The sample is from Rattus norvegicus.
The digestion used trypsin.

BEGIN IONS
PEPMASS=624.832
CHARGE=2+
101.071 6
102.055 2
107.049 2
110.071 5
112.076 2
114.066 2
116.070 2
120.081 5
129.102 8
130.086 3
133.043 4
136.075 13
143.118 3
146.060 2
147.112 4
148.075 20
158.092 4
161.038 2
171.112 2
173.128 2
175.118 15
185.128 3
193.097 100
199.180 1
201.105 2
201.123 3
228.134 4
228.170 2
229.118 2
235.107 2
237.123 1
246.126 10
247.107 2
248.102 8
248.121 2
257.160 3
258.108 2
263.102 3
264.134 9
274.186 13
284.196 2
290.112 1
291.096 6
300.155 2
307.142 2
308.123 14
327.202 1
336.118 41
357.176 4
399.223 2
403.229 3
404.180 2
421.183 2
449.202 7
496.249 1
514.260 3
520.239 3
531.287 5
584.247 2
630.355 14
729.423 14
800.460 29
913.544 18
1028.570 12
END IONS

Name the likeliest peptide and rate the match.
1) [Carbamidomethyl]-YDIAVVQEVR (prob. 0.85)

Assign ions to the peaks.
101.07 Imm-Q | 102.06 Imm-E | 136.08 Imm-Y | 143.12 internal-AV-CO | 158.09 y1-NH3 | 171.11 internal-AV | 175.12 y1 | 185.13 internal-IA | 193.10 a1 | 201.12 internal-DI-CO | 228.13 internal-VQ | 229.12 internal-DI | 257.16 y2-NH3 | 258.11 internal-QE | 274.19 y2 | 284.20 internal-IAV | 300.16 internal-DIA | 308.12 a2 | 327.20 internal-VVQ | 336.12 b2 | 357.18 internal-VQE | 399.22 internal-DIAV | 403.23 y3 | 449.20 b3 | 514.26 y4-NH3 | 520.24 b4 | 531.29 y4 | 630.36 y5 | 729.42 y6 | 800.46 y7 | 913.54 y8 | 1028.57 y9